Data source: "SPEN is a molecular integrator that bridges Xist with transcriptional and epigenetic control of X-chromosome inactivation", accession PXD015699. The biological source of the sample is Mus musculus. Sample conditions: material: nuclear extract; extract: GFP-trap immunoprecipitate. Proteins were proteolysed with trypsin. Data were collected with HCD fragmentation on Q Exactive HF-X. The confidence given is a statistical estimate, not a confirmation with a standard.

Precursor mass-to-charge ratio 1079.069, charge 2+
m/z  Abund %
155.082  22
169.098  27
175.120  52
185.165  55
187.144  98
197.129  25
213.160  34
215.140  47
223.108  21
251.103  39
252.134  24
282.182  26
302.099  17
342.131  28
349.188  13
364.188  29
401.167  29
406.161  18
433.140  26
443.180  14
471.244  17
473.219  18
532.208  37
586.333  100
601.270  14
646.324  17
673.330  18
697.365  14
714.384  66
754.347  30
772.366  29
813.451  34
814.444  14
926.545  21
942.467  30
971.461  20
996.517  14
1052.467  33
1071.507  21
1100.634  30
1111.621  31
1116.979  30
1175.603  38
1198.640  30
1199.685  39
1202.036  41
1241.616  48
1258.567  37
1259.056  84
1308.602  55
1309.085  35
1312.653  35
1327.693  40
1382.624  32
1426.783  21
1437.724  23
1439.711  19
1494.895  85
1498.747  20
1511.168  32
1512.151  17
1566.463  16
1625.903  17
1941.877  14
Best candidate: MDGEVMPVVVVQNATVLDLK [90%]
Mods: none
Chemical formula: C94H161N23O30S2
Calculated monoisotopic mass: 2156.1221 Da
Explained intensity: 11%
Cleavages seen: 5 of 19
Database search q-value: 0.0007
Neutral mass: 2156.123 Da
Order not fixed by the main ion series: M1-E4, P7-V9, V11-K20
Fragment ions: b4 = 433.140 | b5 = 532.208 | y10 = 1100.634 | y11 = 1199.685 | y14 = 1494.895